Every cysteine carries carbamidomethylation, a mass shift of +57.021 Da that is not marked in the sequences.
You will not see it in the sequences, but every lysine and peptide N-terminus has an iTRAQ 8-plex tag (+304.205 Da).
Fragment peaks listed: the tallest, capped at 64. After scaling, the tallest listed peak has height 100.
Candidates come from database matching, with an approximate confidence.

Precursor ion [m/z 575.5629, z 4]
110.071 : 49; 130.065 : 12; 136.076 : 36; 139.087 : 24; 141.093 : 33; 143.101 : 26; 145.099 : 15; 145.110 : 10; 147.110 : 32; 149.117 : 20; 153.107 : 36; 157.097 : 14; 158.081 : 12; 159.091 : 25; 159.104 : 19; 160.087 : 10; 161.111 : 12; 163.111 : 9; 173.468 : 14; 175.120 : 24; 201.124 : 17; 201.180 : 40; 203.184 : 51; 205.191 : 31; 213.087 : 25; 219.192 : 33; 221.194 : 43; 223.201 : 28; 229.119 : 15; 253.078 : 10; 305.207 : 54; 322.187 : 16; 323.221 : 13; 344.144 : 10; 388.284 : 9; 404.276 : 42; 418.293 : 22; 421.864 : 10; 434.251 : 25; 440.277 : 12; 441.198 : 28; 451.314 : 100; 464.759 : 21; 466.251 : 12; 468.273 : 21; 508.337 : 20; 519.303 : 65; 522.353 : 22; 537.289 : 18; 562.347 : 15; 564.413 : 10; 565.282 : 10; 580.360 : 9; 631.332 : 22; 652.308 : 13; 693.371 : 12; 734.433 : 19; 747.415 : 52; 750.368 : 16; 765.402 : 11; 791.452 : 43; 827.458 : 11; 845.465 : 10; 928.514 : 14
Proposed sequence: VDIDVPDVDVHGPDAK
Certainty: toss-up, 45%
Lower-ranked matches: VDIDAPDIDIHGPEGK - toss-up, 45%
Different peptides fit this precursor.
Annotation for the first candidate: [(451.314, "y1"), (522.353, "y2"), (734.433, "y4"), (791.452, "y5"), (928.514, "y6"), (464.759, "y6^2+"), (404.276, "b1"), (519.303, "b2"), (747.415, "b4"), (344.144, "internal-DID"), (110.071, "H immonium")]

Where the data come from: Sample species: Sus scrofa domesticus. Sample details: run type: fraction series; strain: Duroc x Landrace x Large White crossbred; material: longissimus dorsi skeletal muscle; multiplexed diets: control (1.31% lysine), lysine deficiency (0.83% lysine), lysine rescue, pooled reference; fraction: 8. Cleaved with trypsin. The instrument was Orbitrap Fusion, and the fragmentation method was HCD.